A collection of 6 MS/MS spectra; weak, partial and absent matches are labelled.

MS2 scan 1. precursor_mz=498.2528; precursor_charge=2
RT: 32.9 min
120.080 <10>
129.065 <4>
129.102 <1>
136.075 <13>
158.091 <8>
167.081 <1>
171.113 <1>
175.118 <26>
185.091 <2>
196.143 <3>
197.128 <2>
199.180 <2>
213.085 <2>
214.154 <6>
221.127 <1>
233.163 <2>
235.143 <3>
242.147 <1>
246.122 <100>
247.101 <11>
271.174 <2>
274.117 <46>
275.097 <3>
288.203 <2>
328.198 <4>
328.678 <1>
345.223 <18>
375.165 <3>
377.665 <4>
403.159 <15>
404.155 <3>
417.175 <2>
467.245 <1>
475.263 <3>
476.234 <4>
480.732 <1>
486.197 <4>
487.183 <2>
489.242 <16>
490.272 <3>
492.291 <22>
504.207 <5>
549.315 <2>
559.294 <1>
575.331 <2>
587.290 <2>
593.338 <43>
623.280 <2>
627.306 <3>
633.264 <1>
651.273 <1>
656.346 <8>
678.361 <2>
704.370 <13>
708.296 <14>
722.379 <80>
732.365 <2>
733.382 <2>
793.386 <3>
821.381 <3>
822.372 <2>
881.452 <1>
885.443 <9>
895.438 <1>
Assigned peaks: none made
Candidate: unidentified

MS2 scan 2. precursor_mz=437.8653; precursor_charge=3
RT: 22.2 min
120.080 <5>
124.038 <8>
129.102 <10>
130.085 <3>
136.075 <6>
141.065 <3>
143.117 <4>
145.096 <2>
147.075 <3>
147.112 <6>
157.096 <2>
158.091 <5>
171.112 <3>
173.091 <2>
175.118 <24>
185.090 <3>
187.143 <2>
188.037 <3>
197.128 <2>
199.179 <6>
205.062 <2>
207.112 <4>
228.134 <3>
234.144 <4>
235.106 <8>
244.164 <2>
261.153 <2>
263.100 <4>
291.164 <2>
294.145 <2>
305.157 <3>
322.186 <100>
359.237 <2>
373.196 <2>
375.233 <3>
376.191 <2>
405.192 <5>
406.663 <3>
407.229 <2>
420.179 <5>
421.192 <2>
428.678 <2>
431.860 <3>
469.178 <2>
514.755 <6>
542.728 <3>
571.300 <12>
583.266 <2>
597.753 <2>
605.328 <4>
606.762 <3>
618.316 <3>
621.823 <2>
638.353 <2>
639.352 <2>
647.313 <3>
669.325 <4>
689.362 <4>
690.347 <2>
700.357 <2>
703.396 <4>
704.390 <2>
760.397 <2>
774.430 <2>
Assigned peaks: {"y1 +R": 175.118, "y3 +VT": 375.233, "y8++": 428.678, "y10++ +ID": 542.728, "y11++ +Q": 606.762, "b2 +VQ": 228.134, "y1-NH3": 158.091, "y11-H2O++": 597.753, "prec-H2O+++": 431.860}
Candidate: VQIDGPSSDVTR + a calcium ion in place of two protons (+37.947 Da) (site open), doubtful, 25% or none of these, leaning, 75%

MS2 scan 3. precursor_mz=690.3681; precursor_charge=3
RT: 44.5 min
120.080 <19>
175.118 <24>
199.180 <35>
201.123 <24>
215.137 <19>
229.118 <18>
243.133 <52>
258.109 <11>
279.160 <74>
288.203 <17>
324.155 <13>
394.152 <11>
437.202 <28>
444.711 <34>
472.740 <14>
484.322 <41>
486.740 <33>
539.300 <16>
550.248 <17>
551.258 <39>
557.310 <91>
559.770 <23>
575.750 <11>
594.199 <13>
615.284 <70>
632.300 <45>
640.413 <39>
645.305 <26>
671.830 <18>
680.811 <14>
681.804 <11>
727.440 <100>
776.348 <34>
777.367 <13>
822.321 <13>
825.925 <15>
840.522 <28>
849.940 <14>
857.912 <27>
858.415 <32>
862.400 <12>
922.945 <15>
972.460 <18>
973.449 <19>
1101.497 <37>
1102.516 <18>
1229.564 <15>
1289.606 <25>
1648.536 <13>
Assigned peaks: {"y1 +R": 175.118, "y4 +PIV": 484.322, "y6 +GV": 640.413, "y7 +S": 727.440, "y8 +L": 840.522, "b3 +C[Pyro-carbamidomethyl]IH": 394.152, "b4 +R": 550.248, "b5++ +P": 324.155, "b6 +E": 776.348, "b7++ +P": 437.202, "b8 +V": 972.460, "b8++": 486.740, "b9 +E": 1101.497, "b9++": 551.258, "b10 +Q": 1229.564, "b10++": 615.284, "b11++ +L": 671.830, "int(LS)": 201.123, "int(VE)": 229.118}
Candidate: C[Pyro-carbamidomethyl]IHRPEPVEQLSGVPIVR, leaning, 70% or none of these, doubtful, 30%

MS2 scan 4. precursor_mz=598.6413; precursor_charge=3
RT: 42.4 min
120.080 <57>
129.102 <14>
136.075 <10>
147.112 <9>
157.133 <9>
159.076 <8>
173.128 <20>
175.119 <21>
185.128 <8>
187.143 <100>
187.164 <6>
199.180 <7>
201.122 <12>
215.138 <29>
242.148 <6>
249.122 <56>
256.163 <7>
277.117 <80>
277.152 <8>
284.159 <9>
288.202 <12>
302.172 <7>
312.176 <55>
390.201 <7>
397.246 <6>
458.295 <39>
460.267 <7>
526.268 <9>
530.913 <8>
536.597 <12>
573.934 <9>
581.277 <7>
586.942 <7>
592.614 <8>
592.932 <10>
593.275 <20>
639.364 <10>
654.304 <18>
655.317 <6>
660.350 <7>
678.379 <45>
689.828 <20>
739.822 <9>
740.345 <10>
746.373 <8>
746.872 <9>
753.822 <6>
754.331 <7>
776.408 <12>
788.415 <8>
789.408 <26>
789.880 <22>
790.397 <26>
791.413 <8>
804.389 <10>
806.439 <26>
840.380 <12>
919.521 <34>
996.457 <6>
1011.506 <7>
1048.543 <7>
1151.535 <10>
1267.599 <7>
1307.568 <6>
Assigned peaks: {"y1 +R": 175.119, "y2 +H": 312.176, "y4 +VD": 526.268, "y5 +L": 639.364, "y6 +H": 776.408, "y9 +DEM": 1151.535, "y11++ +GV": 654.304, "y12++ +A": 689.828, "y13++ +L": 746.373, "y14++ +S": 789.880, "b2 +TL": 215.138, "b3 +S": 302.172, "b3-H2O": 284.159, "b4-H2O": 397.246, "a2": 187.143, "int(LAG)": 242.148, "y13++ 13C": 746.872}
Candidate: TLSLAGVDEMHLVDHR with an M+1 precursor, confident, 99%
PTMs: none

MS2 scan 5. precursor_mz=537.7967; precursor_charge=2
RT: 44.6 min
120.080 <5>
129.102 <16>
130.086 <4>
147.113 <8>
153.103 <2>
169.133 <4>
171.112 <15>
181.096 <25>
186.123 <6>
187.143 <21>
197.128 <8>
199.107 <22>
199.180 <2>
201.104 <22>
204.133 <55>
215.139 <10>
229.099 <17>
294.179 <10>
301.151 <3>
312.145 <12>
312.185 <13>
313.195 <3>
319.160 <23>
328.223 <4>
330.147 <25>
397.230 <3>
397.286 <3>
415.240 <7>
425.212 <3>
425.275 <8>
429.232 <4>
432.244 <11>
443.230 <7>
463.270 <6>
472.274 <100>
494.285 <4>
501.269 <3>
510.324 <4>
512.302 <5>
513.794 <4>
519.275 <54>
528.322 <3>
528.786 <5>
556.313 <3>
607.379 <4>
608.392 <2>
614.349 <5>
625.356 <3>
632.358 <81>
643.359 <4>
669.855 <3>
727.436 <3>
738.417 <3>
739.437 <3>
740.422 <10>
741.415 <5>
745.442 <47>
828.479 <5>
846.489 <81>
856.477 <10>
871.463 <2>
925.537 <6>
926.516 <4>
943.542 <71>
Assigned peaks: {"y1 +K": 147.113, "y2 +G": 204.133, "y3 +N[Deamidated]": 319.160, "y4 +I": 432.244, "y5 +S": 519.275, "y6 +L": 632.358, "y7 +I": 745.442, "y8 +T": 846.489, "y9 +P": 943.542, "y9++": 472.274, "b2 +MP": 229.099, "b3 +T": 330.147, "b4 +I": 443.230, "b5 +L": 556.313, "b8 +SIN[Deamidated]": 871.463, "y1-H2O": 129.102, "y1-NH3": 130.086, "y2-H2O": 186.123, "y3-H2O": 301.151, "y5-H2O": 501.269, "y6-H2O": 614.349, "y7-H2O": 727.436, "y8-H2O": 828.479, "y9-H2O": 925.537, "y9-NH3": 926.516, "y9-H2O++": 463.270, "b7-H2O": 738.417, "a2": 201.104, "a5": 528.322, "prec-H2O++": 528.786, "int(PT-CO)": 171.112, "int(PT-H2O)": 181.096, "int(TI-CO)": 187.143, "int(TI-H2O)": 197.128, "int(PT)": 199.107, "int(TI)": 215.139, "int(TIL)": 328.223, "int(PTIL)": 425.275, "int(LSIN[Deamidated])": 429.232, "int(PTILS)": 512.302}
Candidate: MPTILSIN[Deamidated]GK, confident, 99%
PTMs: deamidation on N8 | Error: -0.2 ppm

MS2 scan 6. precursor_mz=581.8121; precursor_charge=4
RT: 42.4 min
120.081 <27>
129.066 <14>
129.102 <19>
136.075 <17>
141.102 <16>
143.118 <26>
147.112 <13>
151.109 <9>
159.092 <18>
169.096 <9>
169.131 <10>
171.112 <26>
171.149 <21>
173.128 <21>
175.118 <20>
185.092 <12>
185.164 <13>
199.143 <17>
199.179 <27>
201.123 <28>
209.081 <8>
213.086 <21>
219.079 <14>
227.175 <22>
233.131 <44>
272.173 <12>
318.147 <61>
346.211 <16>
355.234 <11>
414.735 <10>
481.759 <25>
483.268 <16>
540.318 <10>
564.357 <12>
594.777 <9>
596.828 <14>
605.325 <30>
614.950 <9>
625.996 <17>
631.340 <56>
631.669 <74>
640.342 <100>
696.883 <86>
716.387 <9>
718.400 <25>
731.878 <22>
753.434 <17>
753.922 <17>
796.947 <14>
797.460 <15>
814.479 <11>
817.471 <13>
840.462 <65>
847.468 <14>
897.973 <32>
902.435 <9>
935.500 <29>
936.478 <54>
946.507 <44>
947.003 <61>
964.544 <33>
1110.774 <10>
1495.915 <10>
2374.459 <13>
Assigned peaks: {"y1 +R": 175.118, "y7++": 414.735, "y8++ +H": 483.268, "y10++ +QV": 596.828, "y11++ +S": 640.342, "y12++ +I": 696.883, "y13++ +L": 753.434, "y14++ +S": 796.947, "y15++ +S": 840.462, "y16++ +D": 897.973, "y17++ +P": 946.507, "y17+++": 631.340, "b2 +VA": 171.112, "b3 +M[Oxidation]": 318.147, "a2": 143.118, "y17++ 13C": 947.003}
Candidate: VAM[Oxidation]IPDSSLISQVHLRPSAER with an M+2 precursor, confident, 99%
PTMs: oxidation on M3

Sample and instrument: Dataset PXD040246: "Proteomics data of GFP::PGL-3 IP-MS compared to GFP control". The sample comes from Caenorhabditis elegans. The sample: material: embryos; treatment: heat stress (26 °C); extract: GFP-Trap immunoprecipitation. Digestion protease: trypsin. MS2 spectra: HCD, acquired on Orbitrap Exploris 480.